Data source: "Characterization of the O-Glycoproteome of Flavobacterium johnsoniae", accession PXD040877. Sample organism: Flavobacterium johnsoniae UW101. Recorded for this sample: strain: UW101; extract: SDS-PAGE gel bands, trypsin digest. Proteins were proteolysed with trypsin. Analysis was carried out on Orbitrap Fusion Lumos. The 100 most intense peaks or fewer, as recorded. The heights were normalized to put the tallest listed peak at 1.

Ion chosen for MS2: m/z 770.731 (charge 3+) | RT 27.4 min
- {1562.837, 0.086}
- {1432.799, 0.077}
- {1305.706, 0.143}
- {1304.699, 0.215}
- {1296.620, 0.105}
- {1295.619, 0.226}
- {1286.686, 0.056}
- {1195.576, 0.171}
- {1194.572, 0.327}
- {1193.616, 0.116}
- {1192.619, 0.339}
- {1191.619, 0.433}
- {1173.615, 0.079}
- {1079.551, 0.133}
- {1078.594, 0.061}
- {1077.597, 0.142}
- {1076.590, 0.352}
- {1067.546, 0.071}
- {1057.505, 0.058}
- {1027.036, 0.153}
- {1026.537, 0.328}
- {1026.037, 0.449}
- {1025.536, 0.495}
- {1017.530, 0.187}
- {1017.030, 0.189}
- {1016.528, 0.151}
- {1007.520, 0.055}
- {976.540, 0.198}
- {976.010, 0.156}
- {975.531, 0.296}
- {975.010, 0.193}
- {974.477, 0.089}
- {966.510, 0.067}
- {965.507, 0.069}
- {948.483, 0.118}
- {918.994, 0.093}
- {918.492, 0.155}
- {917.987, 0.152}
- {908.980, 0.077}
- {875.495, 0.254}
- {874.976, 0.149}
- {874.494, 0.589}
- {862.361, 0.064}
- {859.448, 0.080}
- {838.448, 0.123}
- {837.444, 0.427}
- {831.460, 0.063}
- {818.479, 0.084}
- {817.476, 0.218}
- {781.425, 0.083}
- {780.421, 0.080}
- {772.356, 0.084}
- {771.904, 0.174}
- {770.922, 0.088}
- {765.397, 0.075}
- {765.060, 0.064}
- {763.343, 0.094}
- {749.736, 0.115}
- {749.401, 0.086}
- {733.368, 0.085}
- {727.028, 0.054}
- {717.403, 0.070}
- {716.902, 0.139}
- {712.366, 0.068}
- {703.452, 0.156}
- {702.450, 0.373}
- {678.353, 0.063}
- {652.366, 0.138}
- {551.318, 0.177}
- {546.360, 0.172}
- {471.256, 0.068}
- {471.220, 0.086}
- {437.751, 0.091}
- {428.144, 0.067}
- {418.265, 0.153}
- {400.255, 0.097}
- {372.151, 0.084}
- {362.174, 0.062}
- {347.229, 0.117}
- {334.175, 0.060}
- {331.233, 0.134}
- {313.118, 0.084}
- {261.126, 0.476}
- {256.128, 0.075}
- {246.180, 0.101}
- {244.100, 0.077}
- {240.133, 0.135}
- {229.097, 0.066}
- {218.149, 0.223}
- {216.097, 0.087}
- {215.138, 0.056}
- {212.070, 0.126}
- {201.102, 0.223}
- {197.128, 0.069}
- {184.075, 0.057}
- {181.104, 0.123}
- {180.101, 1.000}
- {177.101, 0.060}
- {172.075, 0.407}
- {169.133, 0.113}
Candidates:
#1 IM[Oxidation]TNSSVEKIDTTGN[Deamidated]GVKATVK 99%
Matched intensity: 53%
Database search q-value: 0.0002
Residues whose order the peaks leave open: I1-M2, S5-V7, G16-V17, V21-K22
Fragment assignments: 197.128 b2-CH4SO, 216.097 int. TN, 246.180 y2, 261.126 b2, 334.175 a3, 347.229 y3, 362.174 b3, 400.255 y4-H2O, 418.265 y4, 437.751 y9^2+, 546.360 y5, 702.450 y7, 703.452 y7 iso1, 716.902 y14^2+, 717.403 y14^2+ iso1, 749.401 prec-CH4SO^3+, 749.736 prec-CH4SO^3+ iso1, 765.060 prec-NH3^3+, 765.397 prec-NH3^3+ iso1, 781.425 y15^2+, 817.476 y8, 818.479 y8 iso1, 874.494 y9, 875.495 y9 iso1, 908.980 y18-H2O^2+, 917.987 y18^2+, 918.492 y18^2+ iso1, 918.994 y18^2+ iso2, 975.010 y19^2+, 1016.528 y20-H2O^2+, 1017.030 y20-H2O^2+ iso1, 1017.530 y20-H2O^2+ iso2, 1025.536 y20^2+, 1026.037 y20^2+ iso1, 1026.537 y20^2+ iso2, 1027.036 y20^2+ iso3, 1076.590 y11, 1077.597 y11 iso1, 1078.594 y11 iso2, 1173.615 y12-H2O, 1191.619 y12, 1192.619 y12 iso1, 1193.616 y12 iso2, 1286.686 y13-H2O, 1304.699 y13, 1305.706 y13 iso1, 1432.799 y14